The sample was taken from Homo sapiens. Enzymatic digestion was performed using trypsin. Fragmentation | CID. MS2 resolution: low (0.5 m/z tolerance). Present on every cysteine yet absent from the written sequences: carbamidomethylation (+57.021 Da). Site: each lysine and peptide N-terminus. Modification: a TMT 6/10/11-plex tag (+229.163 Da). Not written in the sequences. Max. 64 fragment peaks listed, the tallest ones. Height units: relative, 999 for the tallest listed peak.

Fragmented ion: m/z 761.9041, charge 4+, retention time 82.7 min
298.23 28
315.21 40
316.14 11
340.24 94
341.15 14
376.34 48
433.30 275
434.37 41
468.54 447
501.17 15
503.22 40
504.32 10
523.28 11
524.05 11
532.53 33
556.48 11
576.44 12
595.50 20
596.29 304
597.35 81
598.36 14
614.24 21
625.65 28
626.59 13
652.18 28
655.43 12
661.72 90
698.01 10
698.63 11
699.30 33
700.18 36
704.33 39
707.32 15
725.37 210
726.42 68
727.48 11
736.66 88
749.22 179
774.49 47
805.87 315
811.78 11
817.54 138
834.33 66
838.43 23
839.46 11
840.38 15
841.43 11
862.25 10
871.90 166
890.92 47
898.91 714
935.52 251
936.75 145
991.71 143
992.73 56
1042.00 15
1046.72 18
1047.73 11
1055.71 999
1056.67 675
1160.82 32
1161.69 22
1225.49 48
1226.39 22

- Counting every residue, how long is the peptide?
  It contains 22 residues.

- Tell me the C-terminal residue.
  Lysine, i.e. K.

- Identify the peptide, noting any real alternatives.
  1) DPDVNMLHVFVLGEWQPIEYGK - very strong

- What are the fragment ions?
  [(1055.71, "b16^2+"), (898.91, "b14^2+"), (468.54, "y6^2+"), (805.87, "b12^2+"), (596.29, "y3"), (433.30, "y2"), (935.52, "y6"), (725.37, "y4"), (749.22, "b11^2+"), (991.71, "b15^2+"), (597.35, "y3 isotope"), (726.42, "y4 isotope"), (376.34, "y1"), (434.37, "y2 isotope"), (699.30, "b10^2+"), (532.53, "y7^2+"), (1160.82, "b18^2+"), (838.43, "y5"), (839.46, "y5 isotope")]

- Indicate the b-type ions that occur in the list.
  b10, b11, b12, b14, b15, b16 and b18.

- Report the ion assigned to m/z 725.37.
  At m/z 725.37: y4, corresponding to the last 4 residues (EYGK), charge 1+.

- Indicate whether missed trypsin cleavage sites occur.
  No site was missed.

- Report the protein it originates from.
  Acyl-CoA 6-desaturase (FADS2, O95864), residues 230 to 251.